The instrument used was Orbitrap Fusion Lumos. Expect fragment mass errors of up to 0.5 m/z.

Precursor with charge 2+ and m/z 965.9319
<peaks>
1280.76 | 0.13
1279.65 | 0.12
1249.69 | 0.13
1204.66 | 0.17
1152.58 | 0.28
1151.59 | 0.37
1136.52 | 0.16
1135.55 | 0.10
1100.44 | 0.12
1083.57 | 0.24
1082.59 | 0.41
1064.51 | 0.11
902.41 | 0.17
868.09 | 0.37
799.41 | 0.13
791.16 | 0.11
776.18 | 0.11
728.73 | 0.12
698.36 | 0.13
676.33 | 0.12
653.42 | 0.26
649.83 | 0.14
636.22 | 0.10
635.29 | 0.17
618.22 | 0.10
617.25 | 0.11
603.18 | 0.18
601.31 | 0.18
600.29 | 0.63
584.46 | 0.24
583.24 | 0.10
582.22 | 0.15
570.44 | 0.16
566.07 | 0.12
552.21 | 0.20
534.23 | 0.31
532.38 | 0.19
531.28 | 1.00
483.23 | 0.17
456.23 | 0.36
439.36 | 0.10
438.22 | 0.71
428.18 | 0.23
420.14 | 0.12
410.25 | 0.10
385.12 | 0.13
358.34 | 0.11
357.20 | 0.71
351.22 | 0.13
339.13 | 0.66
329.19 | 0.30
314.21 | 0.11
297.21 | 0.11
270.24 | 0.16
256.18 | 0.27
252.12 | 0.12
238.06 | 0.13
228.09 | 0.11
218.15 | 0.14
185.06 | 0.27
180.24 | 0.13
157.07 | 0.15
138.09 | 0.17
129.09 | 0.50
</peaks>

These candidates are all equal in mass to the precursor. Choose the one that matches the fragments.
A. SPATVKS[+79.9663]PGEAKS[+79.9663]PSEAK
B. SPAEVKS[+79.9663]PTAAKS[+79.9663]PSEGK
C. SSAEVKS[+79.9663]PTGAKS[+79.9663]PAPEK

Option: A; peptide: SPATVKS[+79.9663]PGEAKS[+79.9663]PSEAK. Looking at matched b and y ions, we get 10 for A, 6 for B and 1 for C.

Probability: 90%
Alternatives: SPATVKS[+79.9663]PGEAKSPS[+79.9663]EAK (5%)
Peak identities (top candidate): 531.28 = y5 | 357.20 = b4 | 438.22 = b5-H2O | 339.13 = b4-H2O | 600.29 = y6-H3PO4 | 129.09 = y1-H2O | 1082.59 = y11-H3PO4 | 456.23 = b5 | 329.19 = a4 or y3-H2O | 256.18 = b3 | 185.06 = b2 | 653.42 = b7-H3PO4 | 584.46 = b6 | 428.18 = a5 | 532.38 = y5 13C | 601.31 = y6-H3PO4 13C | 157.07 = a2 | 218.15 = y2 | 698.36 = y6 | 799.41 = y8-H3PO4 | 238.06 = b3-H2O | 358.34 = b4 13C | 228.09 = a3 | 439.36 = b5-H2O 13C | 1135.55 = b12-H3PO4